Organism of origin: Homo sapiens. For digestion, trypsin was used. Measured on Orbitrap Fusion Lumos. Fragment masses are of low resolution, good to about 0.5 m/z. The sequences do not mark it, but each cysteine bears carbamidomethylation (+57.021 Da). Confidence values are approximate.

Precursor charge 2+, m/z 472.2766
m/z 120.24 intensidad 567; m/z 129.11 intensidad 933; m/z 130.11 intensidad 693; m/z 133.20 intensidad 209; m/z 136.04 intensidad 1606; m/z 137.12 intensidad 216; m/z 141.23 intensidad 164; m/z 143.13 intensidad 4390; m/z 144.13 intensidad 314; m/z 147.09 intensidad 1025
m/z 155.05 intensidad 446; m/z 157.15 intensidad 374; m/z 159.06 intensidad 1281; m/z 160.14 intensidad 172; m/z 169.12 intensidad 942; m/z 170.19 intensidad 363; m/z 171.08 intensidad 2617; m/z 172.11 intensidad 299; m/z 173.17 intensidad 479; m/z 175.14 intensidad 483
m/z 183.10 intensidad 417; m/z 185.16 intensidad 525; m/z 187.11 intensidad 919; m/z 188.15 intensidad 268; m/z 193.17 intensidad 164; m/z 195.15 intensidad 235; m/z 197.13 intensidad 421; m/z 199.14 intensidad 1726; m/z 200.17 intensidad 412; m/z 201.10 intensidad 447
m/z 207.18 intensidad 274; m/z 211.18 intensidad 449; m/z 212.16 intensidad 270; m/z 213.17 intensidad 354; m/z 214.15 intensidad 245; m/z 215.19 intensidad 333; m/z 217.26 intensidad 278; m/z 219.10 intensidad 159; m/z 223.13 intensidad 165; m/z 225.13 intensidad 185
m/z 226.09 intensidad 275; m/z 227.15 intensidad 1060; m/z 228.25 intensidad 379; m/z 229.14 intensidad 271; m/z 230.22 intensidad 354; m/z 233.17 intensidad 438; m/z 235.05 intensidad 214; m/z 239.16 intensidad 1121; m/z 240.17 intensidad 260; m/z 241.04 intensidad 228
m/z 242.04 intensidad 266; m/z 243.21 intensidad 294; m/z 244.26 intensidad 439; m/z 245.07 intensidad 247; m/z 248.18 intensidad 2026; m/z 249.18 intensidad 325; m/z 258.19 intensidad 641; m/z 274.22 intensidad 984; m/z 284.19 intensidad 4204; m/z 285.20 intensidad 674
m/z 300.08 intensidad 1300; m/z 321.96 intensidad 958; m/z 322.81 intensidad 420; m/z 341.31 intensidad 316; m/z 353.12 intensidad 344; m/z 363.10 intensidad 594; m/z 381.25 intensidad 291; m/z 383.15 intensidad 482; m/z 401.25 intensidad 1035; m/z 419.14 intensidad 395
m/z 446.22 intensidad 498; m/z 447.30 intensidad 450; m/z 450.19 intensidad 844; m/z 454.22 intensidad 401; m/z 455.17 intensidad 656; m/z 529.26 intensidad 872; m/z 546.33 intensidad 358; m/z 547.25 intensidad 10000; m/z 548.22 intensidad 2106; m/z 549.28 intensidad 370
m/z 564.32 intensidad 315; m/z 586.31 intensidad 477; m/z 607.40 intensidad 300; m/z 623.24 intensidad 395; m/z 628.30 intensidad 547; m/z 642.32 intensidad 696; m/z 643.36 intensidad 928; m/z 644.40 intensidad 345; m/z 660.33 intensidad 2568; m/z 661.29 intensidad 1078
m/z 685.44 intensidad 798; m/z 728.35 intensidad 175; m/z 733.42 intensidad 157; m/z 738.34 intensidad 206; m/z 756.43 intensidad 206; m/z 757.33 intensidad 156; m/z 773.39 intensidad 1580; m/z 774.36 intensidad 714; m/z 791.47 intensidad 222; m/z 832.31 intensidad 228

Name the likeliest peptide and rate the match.
GLLLPSDTK
Posterior probability: 0.99

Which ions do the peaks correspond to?
547.25 [y5+] | 143.13 [a2+] | 284.19 [b3+] | 171.08 [b2+] | 660.33 [y6+] | 548.22 [y5+ isotope] | 248.18 [y2+] | 773.39 [y7+] | 661.29 [y6+ isotope] | 147.09 [y1+] | 274.22 [y5++] | 129.11 [y1-H2O+] | 643.36 [y6-NH3+] | 529.26 [y5-H2O+] | 450.19 [y4+] | 774.36 [y7+ isotope] | 642.32 [y6-H2O+] | 363.10 [y3+] | 644.40 [y6-NH3+ isotope] | 756.43 [y7-NH3+]

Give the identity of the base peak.
m/z: 547.25 | Ion: y5+ | Description: the last 5 residues (PSDTK), charge 1+

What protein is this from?
X-ray repair cross-complementing protein 6 (XRCC6, P12956), residues 309 to 317.